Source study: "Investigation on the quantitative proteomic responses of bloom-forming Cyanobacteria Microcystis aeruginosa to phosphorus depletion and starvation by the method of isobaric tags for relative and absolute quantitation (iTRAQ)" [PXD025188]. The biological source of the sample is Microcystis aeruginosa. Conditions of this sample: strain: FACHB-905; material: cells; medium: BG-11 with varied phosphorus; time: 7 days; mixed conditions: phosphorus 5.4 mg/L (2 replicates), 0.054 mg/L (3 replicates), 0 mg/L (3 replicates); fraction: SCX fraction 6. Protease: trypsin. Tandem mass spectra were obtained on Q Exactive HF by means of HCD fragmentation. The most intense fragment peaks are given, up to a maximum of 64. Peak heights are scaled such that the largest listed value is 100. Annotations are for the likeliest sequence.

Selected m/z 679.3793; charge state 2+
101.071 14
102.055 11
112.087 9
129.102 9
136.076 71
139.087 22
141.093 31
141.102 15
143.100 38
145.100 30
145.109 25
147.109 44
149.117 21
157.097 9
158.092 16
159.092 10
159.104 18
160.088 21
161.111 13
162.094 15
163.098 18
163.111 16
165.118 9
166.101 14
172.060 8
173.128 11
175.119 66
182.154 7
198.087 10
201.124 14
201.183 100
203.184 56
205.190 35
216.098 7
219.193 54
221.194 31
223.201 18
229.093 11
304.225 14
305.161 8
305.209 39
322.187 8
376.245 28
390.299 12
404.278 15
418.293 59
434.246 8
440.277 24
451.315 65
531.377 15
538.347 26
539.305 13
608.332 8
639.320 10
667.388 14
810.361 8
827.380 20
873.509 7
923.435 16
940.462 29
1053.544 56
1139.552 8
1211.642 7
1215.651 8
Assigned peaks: 175.12 -> y1 | 322.19 -> y2 | 827.38 -> y6 | 940.46 -> y7 | 418.29 -> b1 | 531.38 -> b2 | 873.51 -> b5 | 158.09 -> y1-NH3 | 305.16 -> y2-NH3 | 923.44 -> y7-NH3 | 390.30 -> a1 | 112.09 -> imm. R-NH3 | 136.08 -> imm. Y
Leading candidate: [+304.2054]-LINNNYFR [98%]
Modified residues: an iTRAQ 8-plex tag on the N-terminus | Elemental formula: C55[13C]7H96N17[15N]O16 | Precursor mass error: -1.2 ppm | Intensity explained: 23% | Bond coverage: 5 of 7 | From protein: NAD(P)H-quinone oxidoreductase subunit H (ndhH, B0JY10) | Protein positions: 153-160 | Organism: Microcystis aeruginosa | Neutral mass: 1356.744 Da | Residues whose order the peaks leave open: none